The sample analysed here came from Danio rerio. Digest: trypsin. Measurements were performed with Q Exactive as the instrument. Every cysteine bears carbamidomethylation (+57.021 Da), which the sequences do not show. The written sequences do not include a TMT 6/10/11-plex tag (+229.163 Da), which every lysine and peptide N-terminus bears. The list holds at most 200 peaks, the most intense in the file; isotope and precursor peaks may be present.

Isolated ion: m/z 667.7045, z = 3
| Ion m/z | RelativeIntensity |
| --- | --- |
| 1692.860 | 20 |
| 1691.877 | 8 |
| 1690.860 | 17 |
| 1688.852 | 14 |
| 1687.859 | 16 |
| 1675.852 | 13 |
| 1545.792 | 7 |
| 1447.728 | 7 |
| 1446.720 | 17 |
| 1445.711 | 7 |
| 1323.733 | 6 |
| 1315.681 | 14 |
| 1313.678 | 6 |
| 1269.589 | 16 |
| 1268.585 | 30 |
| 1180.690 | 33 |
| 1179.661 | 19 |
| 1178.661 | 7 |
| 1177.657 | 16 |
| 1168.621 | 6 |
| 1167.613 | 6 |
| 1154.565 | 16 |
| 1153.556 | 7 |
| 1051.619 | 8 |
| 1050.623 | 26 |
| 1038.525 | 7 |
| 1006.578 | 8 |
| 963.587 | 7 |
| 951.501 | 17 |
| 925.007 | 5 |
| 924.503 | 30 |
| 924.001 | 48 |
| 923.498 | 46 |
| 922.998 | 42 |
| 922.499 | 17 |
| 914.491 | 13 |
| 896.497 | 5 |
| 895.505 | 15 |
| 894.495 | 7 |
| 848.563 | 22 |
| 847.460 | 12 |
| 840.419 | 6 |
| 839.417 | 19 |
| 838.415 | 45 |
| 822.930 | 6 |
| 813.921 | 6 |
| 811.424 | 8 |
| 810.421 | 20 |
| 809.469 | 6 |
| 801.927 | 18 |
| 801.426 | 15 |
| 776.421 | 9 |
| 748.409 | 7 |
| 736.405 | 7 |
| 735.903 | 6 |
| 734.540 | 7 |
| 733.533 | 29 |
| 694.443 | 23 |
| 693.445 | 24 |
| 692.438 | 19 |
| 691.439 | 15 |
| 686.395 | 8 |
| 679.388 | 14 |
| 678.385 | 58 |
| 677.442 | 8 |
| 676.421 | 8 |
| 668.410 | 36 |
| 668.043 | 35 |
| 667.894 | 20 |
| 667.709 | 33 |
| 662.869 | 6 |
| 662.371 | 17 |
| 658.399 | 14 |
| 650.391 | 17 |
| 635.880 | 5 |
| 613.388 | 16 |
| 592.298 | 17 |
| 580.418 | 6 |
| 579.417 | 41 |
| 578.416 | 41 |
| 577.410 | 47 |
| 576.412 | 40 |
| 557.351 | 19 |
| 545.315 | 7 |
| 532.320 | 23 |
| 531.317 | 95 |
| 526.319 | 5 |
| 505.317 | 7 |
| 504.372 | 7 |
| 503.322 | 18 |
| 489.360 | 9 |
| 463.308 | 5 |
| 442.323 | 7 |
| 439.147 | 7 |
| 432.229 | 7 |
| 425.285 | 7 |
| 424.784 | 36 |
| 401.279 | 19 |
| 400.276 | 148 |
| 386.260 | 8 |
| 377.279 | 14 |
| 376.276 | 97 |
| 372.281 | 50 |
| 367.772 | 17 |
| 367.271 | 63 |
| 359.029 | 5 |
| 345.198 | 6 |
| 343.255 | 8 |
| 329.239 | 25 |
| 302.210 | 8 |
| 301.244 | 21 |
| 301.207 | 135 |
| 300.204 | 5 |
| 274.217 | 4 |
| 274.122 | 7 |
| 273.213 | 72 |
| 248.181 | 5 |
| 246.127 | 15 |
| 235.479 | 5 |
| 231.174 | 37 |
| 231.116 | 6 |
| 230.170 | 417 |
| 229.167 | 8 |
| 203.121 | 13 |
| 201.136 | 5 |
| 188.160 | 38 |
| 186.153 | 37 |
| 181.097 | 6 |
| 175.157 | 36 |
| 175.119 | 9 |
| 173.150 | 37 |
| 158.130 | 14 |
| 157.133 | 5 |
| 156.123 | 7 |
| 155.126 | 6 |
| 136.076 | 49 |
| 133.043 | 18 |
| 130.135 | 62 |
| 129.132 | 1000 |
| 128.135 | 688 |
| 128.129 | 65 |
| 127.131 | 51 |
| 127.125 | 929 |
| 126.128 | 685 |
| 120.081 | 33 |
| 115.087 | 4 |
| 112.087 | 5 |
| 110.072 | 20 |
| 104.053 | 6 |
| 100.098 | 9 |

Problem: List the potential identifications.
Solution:
1) AVMFCLSDDKK - 99%

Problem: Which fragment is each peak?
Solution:
m/z 104.05: immonium M
m/z 120.08: immonium F
m/z 126.13: reporter ion
m/z 127.13: reporter ion
m/z 127.13: reporter ion
m/z 128.13: reporter ion
m/z 128.14: reporter ion
m/z 129.13: reporter ion
m/z 130.14: reporter ion
m/z 133.04: immonium C(cam)
m/z 203.12: int(VM-CO)
m/z 230.17: tag ion
m/z 231.12: int(VM)
m/z 231.17: tag ion M+1
m/z 246.13: int(CL-CO)
m/z 273.21: a(1)
m/z 274.12: int(CL)
m/z 274.22: a(1) M+1
m/z 301.21: b(1)
m/z 302.21: b(1) M+1
m/z 367.27: y(2)^2+
m/z 367.77: y(2)^2+ M+1
m/z 372.28: a(2)
m/z 376.28: y(1)
m/z 377.28: y(1) M+1
m/z 400.28: b(2)
m/z 401.28: b(2) M+1
m/z 424.78: y(3)^2+
m/z 425.29: y(3)^2+ M+1
m/z 439.15: int(MFC)
m/z 503.32: a(3)
m/z 531.32: b(3)
m/z 532.32: b(3) M+1
m/z 650.39: a(4)
m/z 662.37: y(7)^2+
m/z 662.87: y(7)^2+ M+1
m/z 667.71: precursor^3+
m/z 668.04: precursor^3+ M+1
m/z 678.39: b(4)
m/z 679.39: b(4) M+1
m/z 733.53: y(2)
m/z 734.54: y(2) M+1
m/z 735.90: y(8)^2+
m/z 736.41: y(8)^2+ M+1
m/z 801.43: y(9)^2+
m/z 801.93: y(9)^2+ M+1
m/z 810.42: a(5)
m/z 811.42: a(5) M+1
m/z 838.42: b(5)
m/z 839.42: b(5) M+1
m/z 840.42: b(5) M+2
m/z 848.56: y(3)
m/z 951.50: b(6)
m/z 963.59: y(4)
m/z 1038.53: b(7)
m/z 1050.62: y(5)
m/z 1051.62: y(5) M+1
m/z 1153.56: b(8)
m/z 1268.59: b(9)
m/z 1269.59: b(9) M+1
m/z 1323.73: y(7)

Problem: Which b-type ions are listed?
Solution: b1, b2, b3, b4, b5, b6, b7, b8 and b9.

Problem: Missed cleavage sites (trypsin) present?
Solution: It contains 1, located after K10.

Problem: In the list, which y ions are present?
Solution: y1, y2, y3, y4, y5, y7, y8 and y9.

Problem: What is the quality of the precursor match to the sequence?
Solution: Error in ppm: -6.3 (calculated m/z 667.7087).